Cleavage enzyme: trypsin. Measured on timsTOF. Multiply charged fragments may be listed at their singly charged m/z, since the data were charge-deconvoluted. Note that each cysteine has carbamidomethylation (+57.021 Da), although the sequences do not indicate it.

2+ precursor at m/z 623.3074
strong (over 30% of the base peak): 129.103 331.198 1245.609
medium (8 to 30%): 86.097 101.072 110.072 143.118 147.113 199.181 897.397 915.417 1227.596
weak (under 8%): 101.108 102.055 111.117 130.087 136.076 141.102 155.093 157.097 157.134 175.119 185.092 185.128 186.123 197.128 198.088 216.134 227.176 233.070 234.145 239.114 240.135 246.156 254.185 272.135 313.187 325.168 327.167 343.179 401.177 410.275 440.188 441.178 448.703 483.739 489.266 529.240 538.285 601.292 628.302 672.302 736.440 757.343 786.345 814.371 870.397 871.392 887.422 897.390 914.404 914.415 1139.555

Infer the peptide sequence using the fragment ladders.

Since the precursor at m/z 623.3074 has charge 2+, its neutral mass is 1244.600 Da.

We read the y series from the C-terminus, starting from water plus a proton (19.018):
y1 147.113: +128.095 = K
y2 234.145: +87.032 = S
y3 331.198: +97.053 = P
y5 489.266: +158.068 = perhaps A + S, or G + T (order unknown)
End of the y ladder to MH+: 756.34 = an unread stretch

b ions, from the N-terminus, starting at a proton (1.007):
b2 272.135: +271.128 = perhaps D + R (order unknown)
b3 401.177: +129.042 = E
b4 529.240: +128.063 = Q
b5 628.302: +99.062 = V
b6 757.343: +129.041 = perhaps E
b7 814.371: +57.028 = G
b8 915.417: +101.046 = T
Gap between the last b ion and the whole peptide (MH+, less water): 312.18 = an unread stretch

Putting the steps together: {271.128}EQV{129.041}GTPSK. This is not a full sequence.

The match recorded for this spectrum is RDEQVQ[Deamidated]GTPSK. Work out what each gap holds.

271.128: RD, 271.128 by calculation
129.041: Q[Deamidated], 129.043 by calculation
The peptide's calculated mass is 1244.600 Da.

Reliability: firm, 99%
Assigned peaks: 147.113 y1; 234.145 y2; 331.198 y3; 489.266 y5; 272.135 b2; 401.177 b3; 529.240 b4; 628.302 b5; 757.343 b6; 814.371 b7; 915.417 b8; 129.103 y1-H2O; 130.087 y1-NH3; 216.134 y2-H2O; 313.187 y3-H2O; 897.397 b8-H2O; 887.422 a8; 1245.609 precursor; 101.072 Q immonium; 101.108 K immonium; 102.055 E immonium